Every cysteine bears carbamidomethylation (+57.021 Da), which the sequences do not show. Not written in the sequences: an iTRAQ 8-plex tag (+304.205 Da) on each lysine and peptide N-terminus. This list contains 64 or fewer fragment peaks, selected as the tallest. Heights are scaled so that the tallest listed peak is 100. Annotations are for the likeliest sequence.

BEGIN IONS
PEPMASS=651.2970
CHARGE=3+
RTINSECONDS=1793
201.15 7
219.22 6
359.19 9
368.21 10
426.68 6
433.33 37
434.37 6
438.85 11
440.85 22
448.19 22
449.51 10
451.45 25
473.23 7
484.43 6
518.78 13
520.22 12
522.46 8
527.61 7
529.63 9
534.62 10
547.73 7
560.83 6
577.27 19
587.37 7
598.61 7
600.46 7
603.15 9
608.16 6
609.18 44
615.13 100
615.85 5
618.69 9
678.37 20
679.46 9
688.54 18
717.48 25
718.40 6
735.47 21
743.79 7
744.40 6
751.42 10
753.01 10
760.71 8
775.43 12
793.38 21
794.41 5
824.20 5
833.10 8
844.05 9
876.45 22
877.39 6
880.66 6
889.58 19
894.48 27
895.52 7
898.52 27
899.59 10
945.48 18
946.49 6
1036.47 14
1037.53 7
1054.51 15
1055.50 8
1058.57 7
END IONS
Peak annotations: y9^2+ (609.18); b1 (433.33); y7 (894.48); b5 (898.52); b4-H2O (717.48); y3 (448.19); y7-H2O (876.45); b4 (735.47); y6 (793.38); y5 (678.37); b12^2+ (889.58); y4 (577.27); b9^2+ (688.54); y8 (1054.51); y8-H2O (1036.47); y8-H2O^2+ (518.78); y6-H2O (775.43); b2 (520.22); y7-H2O^2+ (438.85); b5 M+1 (899.59); y12-H2O^2+ (751.42); b10^2+ (753.01); y5 M+1 (679.46); y12^2+ (760.71); b11^2+ (833.10); y8 M+1 (1055.50); y8-H2O M+1 (1037.53); y7 M+1 (895.52); b6 (1058.57); b1 M+1 (434.37); y6 M+1 (794.41)
Candidate peptides:
- QSQSYCTDTECLR, near certain
Modified residues: only the fixed ones; Calculated mass: 1950.8718 Da; Bond coverage: 11 of 12; Protein match: Small integral membrane protein 14 (Smim14, Q498C7)

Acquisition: The biological material was derived from Rattus rattus. Sample conditions: material: INS-1E insulinoma cells; strain: INS-1E. Protease for the digest: trypsin. The mass spectrometer used was LTQ Orbitrap Velos, with CID as the fragmentation method. Fragment masses are of low resolution, good to about 0.5 m/z.